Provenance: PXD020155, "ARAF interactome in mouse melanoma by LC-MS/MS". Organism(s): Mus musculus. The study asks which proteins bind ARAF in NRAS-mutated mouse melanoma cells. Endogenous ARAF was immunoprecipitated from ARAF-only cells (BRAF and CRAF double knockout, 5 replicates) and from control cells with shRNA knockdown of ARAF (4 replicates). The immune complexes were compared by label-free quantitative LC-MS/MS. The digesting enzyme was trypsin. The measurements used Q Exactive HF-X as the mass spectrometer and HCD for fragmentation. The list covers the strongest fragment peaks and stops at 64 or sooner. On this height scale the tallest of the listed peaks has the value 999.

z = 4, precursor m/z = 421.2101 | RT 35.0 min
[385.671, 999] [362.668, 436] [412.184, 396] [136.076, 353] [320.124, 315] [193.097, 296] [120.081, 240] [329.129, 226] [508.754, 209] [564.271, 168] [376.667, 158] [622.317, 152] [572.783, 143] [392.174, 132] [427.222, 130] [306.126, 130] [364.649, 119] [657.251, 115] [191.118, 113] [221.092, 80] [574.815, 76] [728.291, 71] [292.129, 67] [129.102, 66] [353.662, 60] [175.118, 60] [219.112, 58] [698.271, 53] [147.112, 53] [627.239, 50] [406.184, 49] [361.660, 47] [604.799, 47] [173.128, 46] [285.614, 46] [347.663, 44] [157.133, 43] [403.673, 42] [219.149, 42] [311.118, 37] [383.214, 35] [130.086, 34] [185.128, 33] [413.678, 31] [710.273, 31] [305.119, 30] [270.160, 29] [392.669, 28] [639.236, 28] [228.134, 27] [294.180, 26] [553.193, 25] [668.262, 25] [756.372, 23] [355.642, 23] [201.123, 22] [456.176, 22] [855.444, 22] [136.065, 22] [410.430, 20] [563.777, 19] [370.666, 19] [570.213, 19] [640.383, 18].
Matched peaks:
- 175.118: y1
- 383.214: y3
- 270.160: y4^2+
- 427.222: y7^2+
- 508.754: y8^2+
- 572.783: y9^2+
- 622.317: y10^2+
- 221.092: b2
- 292.129: b3
- 563.777: y9-18^2+
- 564.271: y9-17^2+
- 193.097: a2
- 120.081: immonium F
- 136.076: immonium Y
Peptide call: GYAFVQYANERHAR (99%)
Precursor mass error: -0.5 ppm; Share of listed intensity explained: 30%; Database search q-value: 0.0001; Residues whose order the peaks leave open: G1-Y2, A8-E10, H12-A13